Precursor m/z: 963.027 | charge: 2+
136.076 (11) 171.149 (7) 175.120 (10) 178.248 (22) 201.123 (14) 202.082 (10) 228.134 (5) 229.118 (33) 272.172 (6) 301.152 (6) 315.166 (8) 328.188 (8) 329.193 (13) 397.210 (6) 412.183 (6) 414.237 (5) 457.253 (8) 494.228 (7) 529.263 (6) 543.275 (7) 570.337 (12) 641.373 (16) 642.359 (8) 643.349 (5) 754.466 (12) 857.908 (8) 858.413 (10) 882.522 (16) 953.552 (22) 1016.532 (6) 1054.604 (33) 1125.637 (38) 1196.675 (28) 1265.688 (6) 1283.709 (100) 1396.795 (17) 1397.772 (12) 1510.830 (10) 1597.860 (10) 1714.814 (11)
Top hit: VEVSNISAATAQLALQGPR (0.99)
Chemical formula: C82H141N25O28
Calculated mass: 1924.0378 Da
Cleavages seen: 17 of 18
Order not shown by the fragments: V1-E2
Ions assigned: 1283.709 is y13, 1125.637 is y11, 1054.604 is y10, 229.118 is b2, 1196.675 is y12, 953.552 is y9, 1396.795 is y14, 882.522 is y8, 641.373 is y6, 201.123 is a2, 329.193 is y3, 754.466 is y7, 570.337 is y5, 202.082 is internal SN, 1597.860 is y16, 1510.830 is y15, 175.120 is y1, 328.188 is b3, 457.253 is y4, 642.359 is y13^2, 315.166 is internal SNI, 1265.688 is y13-H2O, 301.152 is internal VSN, 397.210 is b4-H2O, 529.263 is b5, 272.172 is y2, 414.237 is internal VSNI, 228.134 is internal NI

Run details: The sample originates from Moorella thermoacetica ATCC 39073. Sample details: strain: ATCC 39073. Protease for the digest: trypsin. Precursors were fragmented using HCD; instrument: Orbitrap Fusion Lumos.